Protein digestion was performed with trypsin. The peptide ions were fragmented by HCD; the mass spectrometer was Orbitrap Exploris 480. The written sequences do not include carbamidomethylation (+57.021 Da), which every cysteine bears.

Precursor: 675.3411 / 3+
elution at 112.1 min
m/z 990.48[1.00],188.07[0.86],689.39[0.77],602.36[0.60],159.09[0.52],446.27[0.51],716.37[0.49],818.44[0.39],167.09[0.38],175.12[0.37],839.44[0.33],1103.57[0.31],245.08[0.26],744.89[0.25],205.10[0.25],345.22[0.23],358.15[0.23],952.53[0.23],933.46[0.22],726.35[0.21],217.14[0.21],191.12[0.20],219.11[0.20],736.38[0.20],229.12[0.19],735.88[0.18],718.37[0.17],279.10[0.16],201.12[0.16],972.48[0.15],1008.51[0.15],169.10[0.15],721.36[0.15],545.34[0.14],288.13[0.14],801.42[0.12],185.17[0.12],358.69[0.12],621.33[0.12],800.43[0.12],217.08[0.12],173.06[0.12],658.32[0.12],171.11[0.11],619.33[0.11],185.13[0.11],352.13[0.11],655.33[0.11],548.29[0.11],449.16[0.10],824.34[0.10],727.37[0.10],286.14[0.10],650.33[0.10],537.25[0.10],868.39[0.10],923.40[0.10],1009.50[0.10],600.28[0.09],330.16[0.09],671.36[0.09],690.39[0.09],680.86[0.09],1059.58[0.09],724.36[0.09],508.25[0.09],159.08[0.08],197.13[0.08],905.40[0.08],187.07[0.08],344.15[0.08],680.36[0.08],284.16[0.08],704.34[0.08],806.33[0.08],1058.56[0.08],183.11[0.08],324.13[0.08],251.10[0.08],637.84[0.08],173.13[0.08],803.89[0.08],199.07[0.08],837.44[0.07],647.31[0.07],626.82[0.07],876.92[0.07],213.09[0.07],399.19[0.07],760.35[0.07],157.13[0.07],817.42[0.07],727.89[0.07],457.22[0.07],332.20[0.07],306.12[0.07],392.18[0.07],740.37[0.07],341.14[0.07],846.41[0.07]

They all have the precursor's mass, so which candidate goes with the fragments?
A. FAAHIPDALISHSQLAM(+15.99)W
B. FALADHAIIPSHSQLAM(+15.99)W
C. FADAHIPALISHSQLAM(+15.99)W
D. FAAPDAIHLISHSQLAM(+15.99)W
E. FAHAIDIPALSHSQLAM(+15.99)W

B, FALADHAIIPSHSQLAM(+15.99)W.

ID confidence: firm, 99%
What each peak is:
- 159.09: imm. W
- 839.44: b8
- 744.89: b14++
- 205.10: y1
- 952.53: b9
- 726.35: b7
- 191.12: a2
- 219.11: b2
- 736.38: b14-H2O++ iso1
- 735.88: b14-H2O++
- 288.13: y2-CH4SO
- 801.42: b15++
- 352.13: y2
- 655.33: b6
- 680.86: b13++
- 332.20: b3